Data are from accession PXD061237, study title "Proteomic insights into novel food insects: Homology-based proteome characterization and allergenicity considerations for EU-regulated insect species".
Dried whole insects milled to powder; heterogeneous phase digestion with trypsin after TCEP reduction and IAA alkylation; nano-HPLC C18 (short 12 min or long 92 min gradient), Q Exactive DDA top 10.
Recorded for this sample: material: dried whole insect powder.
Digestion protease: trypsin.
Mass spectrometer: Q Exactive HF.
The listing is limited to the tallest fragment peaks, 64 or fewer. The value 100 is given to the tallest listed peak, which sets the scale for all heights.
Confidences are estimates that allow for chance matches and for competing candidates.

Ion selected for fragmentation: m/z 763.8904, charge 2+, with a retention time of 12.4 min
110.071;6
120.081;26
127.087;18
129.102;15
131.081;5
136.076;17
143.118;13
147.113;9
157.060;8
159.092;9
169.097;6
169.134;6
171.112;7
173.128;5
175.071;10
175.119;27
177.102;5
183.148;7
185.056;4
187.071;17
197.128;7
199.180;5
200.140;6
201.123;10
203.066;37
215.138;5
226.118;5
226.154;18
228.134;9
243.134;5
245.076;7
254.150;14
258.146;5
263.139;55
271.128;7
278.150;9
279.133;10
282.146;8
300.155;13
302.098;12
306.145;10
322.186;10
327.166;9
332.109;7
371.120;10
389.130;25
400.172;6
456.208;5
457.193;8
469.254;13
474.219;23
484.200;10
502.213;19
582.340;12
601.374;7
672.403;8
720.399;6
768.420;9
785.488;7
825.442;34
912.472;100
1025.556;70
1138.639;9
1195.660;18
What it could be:
  SDEGLISGWLFFR - 0.99
Modifications: none
Calculated mass: 1525.7565 Da
Intensity explained: 64%
From protein: Calcium-transporting ATPase (HERILL_LOCUS1071, A0A7R8UBP6)
Protein positions: 824-836
Observed mass: 1525.766 Da
Interpreted peaks:
mz,ion
120.08,imm(F)
143.12,internal GL-CO
159.09,imm(W)
171.11,internal GL
173.13,internal IS-CO
175.07,a2
175.12,y1
185.06,b2-H2O
187.07,internal EG
201.12,internal IS
203.07,b2
245.08,internal DE
258.15,internal ISG
282.15,internal EGL-H2O
300.16,internal EGL
302.10,internal DEG
322.19,y2
332.11,b3
371.12,b4-H2O
389.13,b4
469.25,y3
474.22,a5
484.20,b5-H2O
502.21,b5
582.34,y4
768.42,y5
825.44,y6
912.47,y7
1025.56,y8
1138.64,y9
1195.66,y10